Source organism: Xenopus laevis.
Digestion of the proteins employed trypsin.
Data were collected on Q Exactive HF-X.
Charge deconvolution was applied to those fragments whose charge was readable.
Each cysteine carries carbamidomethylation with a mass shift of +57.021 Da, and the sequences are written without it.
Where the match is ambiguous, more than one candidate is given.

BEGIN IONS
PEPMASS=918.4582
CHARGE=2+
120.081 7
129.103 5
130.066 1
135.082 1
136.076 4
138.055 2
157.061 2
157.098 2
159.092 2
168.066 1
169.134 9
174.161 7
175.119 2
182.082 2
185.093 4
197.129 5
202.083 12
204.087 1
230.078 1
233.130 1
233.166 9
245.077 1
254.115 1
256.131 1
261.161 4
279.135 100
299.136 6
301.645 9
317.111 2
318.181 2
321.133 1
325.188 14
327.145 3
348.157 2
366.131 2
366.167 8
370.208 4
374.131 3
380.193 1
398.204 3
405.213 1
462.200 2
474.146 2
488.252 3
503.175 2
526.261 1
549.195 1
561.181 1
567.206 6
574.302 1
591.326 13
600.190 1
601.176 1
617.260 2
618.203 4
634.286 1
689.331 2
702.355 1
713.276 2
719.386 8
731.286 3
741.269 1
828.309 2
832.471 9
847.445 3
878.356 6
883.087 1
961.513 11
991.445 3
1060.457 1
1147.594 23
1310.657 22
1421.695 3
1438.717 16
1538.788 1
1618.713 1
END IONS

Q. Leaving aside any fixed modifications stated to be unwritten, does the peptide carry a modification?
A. Negative.

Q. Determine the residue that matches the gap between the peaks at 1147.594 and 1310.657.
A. A residue mass of 163.063, that of tyrosine (Y), matches the observed gap of 163.063.

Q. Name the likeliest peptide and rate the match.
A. SNPVQYWEIQPATFR
Confidence: confident, 99%
Alternatives: -

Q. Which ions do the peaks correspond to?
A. y9 at 1147.594; y10 at 1310.657; y11 at 1438.717; int PVQ at 325.188; y5 at 591.326; b2 at 202.083; y8 at 961.513; y7 at 832.471; y6 at 719.386; immonium F at 120.081; b3 at 299.136; a4 at 370.208; immonium Y at 136.076; y11-NH3 at 1421.695; b4 at 398.204; int PVQY at 488.252; immonium W at 159.092; b6 at 689.331; y1 at 175.119; b4-H2O at 380.193; y9++ at 574.302; b5 at 526.261; y6-NH3 at 702.355

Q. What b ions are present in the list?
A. b2, b3, b4, b5 and b6.

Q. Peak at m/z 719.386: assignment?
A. The signal at m/z 719.386 corresponds to y6, namely the last 6 residues (QPATFR), charge 1+.

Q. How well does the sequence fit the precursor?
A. Since the calculated m/z is 918.4574, the error works out to +0.9 ppm.